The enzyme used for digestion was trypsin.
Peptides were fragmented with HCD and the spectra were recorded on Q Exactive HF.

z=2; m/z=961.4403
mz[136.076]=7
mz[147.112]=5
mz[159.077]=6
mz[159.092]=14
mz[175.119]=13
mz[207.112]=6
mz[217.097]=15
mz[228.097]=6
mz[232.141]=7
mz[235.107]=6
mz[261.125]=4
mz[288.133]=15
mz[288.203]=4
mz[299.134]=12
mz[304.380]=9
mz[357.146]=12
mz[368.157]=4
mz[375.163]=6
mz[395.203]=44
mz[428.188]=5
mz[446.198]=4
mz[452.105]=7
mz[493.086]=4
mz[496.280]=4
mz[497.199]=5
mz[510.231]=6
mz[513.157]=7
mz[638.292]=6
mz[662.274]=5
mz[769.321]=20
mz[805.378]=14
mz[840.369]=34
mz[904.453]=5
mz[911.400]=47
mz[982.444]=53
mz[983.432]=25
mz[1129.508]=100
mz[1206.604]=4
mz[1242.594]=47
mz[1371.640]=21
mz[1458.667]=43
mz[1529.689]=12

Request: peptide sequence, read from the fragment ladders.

A precursor at m/z 961.4403 with charge 2+ means a neutral mass of 1920.866 Da.

y series | from C-terminus | start H2O + H+ (19.018):
y1 175.119: +156.101 = R
y2 232.141: +57.022 = G
y3 395.203: +163.062 = Y
y4 510.231: +115.028 = D
y5 638.292: +128.061 = Q
y6 769.321: +131.029 = M
y7 840.369: +71.048 = A
y8 911.400: +71.031 = A
y9 982.444: +71.044 = A
y10 1129.508: +147.064 = F
y11 1242.594: +113.086 = L/I
y12 1371.640: +129.046 = E
y13 1458.667: +87.027 = S
y14 1529.689: +71.022 = A
Step from the last y ion to MH+: 392.18 = an unread stretch

The steps fix [gap 392.18]ASELFAAAMQDYGR, where a mass stands for residues that they leave open. Leu and Ile weigh the same, so both are written L.

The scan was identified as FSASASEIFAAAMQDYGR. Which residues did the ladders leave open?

Gap 392.18 -> FSAS (392.170)
The whole peptide comes to 1920.868 Da, against 1920.866 measured.

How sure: very strong, 99%
Ion assignments: 1129.508 (y10) | 982.444 (y9) | 1242.594 (y11) | 911.400 (y8) | 395.203 (y3) | 1458.667 (y13) | 840.369 (y7) | 1371.640 (y12) | 769.321 (y6) | 288.133 (b3-H2O) | 217.097 (b2-H2O) | 175.119 (y1) | 1529.689 (y14) | 232.141 (y2) | 136.076 (Y immonium) | 235.107 (b2) | 510.231 (y4) | 159.077 (internal-SA) | 375.163 (b4-H2O) | 638.292 (y5) | 207.112 (a2) | 662.274 (b7-H2O) | 446.198 (b5-H2O)